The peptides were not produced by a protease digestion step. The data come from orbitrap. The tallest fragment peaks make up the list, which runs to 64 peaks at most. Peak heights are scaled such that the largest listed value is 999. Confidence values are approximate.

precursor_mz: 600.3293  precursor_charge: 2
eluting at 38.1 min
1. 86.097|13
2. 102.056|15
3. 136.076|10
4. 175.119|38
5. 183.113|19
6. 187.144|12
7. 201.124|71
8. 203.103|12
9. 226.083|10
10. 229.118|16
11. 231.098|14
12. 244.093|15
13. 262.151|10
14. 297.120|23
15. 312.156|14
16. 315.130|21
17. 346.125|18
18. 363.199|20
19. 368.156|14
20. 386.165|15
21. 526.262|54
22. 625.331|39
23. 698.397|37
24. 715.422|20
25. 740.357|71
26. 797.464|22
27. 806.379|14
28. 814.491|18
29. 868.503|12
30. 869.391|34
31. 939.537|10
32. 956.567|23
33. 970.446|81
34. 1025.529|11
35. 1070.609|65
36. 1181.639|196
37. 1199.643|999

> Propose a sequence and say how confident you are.
ENAAVDVVRAR
Confidence: 0.99

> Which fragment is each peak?
102.056 is a1 | 175.119 is y1 | 226.083 is b2-H2O | 244.093 is b2 | 297.120 is b3-H2O | 315.130 is b3 | 368.156 is b4-H2O | 386.165 is b4 | 698.397 is y6-NH3 | 715.422 is y6 | 797.464 is y7-NH3 | 814.491 is y7 | 868.503 is y8-NH3 | 939.537 is y9-NH3 | 956.567 is y9 | 1025.529 is b10 | 1070.609 is y10 | 1199.643 is parent
Looks chimeric with: EVTEDVYTSR (2+), giving 229.118 is b2 | 262.151 is y2 | 363.199 is y3 | 526.262 is y4 | 625.331 is y5 | 740.357 is y6 | 970.446 is y8